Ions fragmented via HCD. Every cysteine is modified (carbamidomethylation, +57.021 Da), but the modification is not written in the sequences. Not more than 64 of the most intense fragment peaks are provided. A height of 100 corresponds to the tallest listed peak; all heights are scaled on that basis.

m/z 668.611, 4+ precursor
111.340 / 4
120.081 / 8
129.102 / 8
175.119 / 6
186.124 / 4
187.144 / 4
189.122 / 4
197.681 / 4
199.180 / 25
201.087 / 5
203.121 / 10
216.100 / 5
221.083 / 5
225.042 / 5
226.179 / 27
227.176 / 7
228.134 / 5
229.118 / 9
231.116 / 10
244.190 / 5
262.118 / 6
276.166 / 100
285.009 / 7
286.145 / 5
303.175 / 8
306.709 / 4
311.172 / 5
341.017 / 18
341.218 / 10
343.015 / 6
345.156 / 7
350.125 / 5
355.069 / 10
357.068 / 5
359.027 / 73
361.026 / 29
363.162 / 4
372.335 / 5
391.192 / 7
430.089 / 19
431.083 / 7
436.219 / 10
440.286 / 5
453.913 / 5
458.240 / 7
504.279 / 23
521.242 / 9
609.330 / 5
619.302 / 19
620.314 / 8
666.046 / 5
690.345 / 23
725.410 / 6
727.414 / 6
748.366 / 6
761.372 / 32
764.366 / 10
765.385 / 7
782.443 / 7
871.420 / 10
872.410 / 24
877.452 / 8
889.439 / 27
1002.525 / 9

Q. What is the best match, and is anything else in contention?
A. LINVEGVGVAELLFNTIQAADIDTR - 0.99

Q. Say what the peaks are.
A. 120.08: Imm-F; 175.12: y1; 199.18: a2; 201.09: int AE; 216.10: int NT; 227.18: b2; 228.13: int IN; 229.12: int VE; 262.12: int FN; 276.17: y2; 341.22: b3; 391.19: y3; 436.22: y8-H2O 2+; 440.29: b4; 504.28: y4; 609.33: b6-NH3; 619.30: y5; 690.35: y6; 725.41: b7; 761.37: y7; 782.44: b8; 871.42: y8-H2O; 872.41: y8-NH3; 889.44: y8; 1002.53: y9

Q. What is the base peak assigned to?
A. The peak at m/z 276.166 belongs to y2, i.e. the last 2 residues (TR), charge 1+.